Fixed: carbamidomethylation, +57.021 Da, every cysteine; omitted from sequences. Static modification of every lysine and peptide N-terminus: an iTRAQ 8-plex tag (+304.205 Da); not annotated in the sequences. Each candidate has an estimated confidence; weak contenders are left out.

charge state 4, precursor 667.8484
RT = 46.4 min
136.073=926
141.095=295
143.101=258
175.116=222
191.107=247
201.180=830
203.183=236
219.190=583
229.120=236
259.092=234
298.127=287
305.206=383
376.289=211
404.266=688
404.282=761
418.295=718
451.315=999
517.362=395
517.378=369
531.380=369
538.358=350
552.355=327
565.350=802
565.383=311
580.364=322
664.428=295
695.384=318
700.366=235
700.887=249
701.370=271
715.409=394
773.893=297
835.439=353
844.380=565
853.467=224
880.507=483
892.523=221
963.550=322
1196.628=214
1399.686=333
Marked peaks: 136.07: imm. Y; 376.29: a1; 404.28: b1; 451.32: y1; 517.36: b2; 580.36: y2; 664.43: b3; 695.38: y3; 835.44: y5-H2O; 853.47: y5; 880.51: b5; 1196.63: b8
Peptide candidates:
#1 VLFTDMNAYEVDLGTDEK	0.99
Calculated mass: 2667.3563 Da; Error: +3.1 ppm; Cleavages seen: 9 of 17; Protein: 20 kDa chaperonin-like (DS421_19g648330, A0A6B9V6B8); Protein positions: 105-122; Organism: Arachis hypogaea; Precursor neutral mass: 2667.364 Da; Order not fixed by the main ion series: T4-D5, M6-A8, Y9-L13, G14-T15

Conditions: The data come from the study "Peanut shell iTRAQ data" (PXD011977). Sample organism: Arachis hypogaea. Recorded for this sample: run type: fraction series; material: shell; extract: high-pH reversed-phase peptide fraction; itraq channels: mixed treatment conditions. Proteins were digested with trypsin. The data come from TripleTOF 5600.